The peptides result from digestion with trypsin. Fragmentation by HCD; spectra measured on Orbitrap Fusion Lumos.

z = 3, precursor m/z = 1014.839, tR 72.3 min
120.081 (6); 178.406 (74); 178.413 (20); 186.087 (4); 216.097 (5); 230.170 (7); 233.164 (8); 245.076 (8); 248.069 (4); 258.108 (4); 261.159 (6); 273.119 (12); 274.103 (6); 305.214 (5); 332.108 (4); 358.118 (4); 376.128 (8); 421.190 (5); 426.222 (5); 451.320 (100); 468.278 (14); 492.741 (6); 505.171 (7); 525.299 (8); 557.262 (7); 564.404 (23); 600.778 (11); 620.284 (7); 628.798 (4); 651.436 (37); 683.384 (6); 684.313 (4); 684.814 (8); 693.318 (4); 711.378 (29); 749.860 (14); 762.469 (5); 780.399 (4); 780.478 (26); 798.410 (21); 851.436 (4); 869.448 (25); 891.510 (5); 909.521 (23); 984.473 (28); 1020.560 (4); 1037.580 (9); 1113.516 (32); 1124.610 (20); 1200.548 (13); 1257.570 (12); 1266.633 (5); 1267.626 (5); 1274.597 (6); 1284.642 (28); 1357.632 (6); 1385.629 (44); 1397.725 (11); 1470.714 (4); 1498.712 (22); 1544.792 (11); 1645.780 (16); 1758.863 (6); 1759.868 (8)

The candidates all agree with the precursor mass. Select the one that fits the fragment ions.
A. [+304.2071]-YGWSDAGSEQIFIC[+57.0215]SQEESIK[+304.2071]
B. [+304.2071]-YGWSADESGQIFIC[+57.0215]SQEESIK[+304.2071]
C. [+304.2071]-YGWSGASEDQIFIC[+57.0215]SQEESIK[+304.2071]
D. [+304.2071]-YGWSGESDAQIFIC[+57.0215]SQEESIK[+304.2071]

[+304.2071]-YGWSADESGQIFIC[+57.0215]SQEESIK[+304.2071], listed as B. Matches (b and y ions) = 20 for A, 23 for B, 19 for C and 20 for D.

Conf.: confident
Explained peaks: imm(F) 120.081 | internal GQ 186.087 | internal SQ 216.097 | internal IF-CO 233.164 | internal DE 245.076 | internal C[+57.0215]S 248.069 | internal QE 258.108 | internal IF 261.159 | internal SGQ 273.119 | internal SAD 274.103 | tag ion 305.214 | internal DES 332.108 | internal C[+57.0215]SQ-H2O 358.118 | internal C[+57.0215]SQ 376.128 | internal FIC[+57.0215] 421.190 | y1 451.320 | b1 468.278 | internal C[+57.0215]SQE 505.171 | b2 525.299 | y2 564.404 | y3 651.436 | a3 683.384 | b3 711.378 | y4-H2O 762.469 | b4-H2O 780.399 | y4 780.478 | b4 798.410 | b5-H2O 851.436 | b5 869.448 | y5-H2O 891.510 | y5 909.521 | b6 984.473 | y6-NH3 1020.560 | y6 1037.580 | b7 1113.516 | y7 1124.610 | b8 1200.548 | b9 1257.570 | y8-H2O 1266.633 | y8-NH3 1267.626 | y8 1284.642 | a10 1357.632 | b10 1385.629 | y9 1397.725 | a11 1470.714 | b11 1498.712 | y10 1544.792 | b12 1645.780 | b13 1758.863 | b13+i 1759.868